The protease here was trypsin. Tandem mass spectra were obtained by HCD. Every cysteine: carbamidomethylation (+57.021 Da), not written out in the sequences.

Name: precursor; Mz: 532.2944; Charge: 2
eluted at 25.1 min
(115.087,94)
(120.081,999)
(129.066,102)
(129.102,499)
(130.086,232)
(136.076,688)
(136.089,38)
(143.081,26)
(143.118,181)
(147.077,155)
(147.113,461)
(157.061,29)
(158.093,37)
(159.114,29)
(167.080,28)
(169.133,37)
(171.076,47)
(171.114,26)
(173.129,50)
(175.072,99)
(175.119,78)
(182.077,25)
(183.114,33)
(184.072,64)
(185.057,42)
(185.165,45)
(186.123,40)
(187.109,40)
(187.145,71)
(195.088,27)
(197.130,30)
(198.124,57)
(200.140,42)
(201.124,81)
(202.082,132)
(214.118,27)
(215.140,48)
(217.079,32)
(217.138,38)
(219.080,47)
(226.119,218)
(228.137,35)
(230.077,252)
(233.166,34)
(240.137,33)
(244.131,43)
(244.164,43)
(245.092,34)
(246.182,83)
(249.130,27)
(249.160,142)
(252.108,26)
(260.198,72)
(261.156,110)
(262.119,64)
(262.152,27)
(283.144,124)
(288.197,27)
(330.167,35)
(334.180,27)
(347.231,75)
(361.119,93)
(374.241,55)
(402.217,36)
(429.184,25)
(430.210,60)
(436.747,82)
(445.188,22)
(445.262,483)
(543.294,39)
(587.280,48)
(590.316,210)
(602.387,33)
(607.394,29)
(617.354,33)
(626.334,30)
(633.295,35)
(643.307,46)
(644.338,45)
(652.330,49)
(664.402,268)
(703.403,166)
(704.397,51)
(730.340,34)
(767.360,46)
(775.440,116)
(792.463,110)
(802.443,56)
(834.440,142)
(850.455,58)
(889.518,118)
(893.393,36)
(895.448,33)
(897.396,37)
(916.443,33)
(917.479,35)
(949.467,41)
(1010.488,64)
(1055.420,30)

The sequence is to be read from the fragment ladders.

The precursor at m/z 532.2944, charge 2+, has a neutral mass of 1062.574 Da.

For the y series, read from the C-terminus and start from water plus a proton (19.018):
y1 147.113: +128.095 = K
y2 246.182: +99.069 = V
y3 347.231: +101.049 = T
y? 664.402: +317.171 = an unresolved gap
y? 792.463: +128.061 = Q
y? 889.518: +97.055 = P
MH+ minus the last y ion: 174.06 = maybe S + S

The b series goes from the N-terminus, and its starting value is a proton (1.007):
b2 175.072: +174.065 = maybe S + S
b? 917.479: +742.407 = an unresolved gap
Remainder from the last b ion to MH+ minus water: 128.09 = K

Sequence with mass gaps: [174.065]PQ[317.171]TVK.

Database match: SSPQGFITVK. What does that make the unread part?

174.065 Da is SS, whose residues add up to 174.064.
317.171 Da is GFI, whose residues add up to 317.174.
The whole peptide comes to 1062.571 Da, against 1062.574 measured.

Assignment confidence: confident
Fragment annotation:
mz,ion
120.081,Imm-F
129.102,y(1)-H2O
130.086,y(1)-NH3
147.077,a(2)
147.113,y(1)
157.061,b(2)-H2O
175.072,b(2)
244.131,a(3)
246.182,y(2)
347.231,y(3)
430.210,internal PQGF
436.747,y(8)-NH3++
445.262,y(8)++
543.294,internal PQGFI
644.338,internal PQGFIT
664.402,y(6)
775.440,y(7)-NH3
792.463,y(7)
889.518,y(8)
917.479,b(9)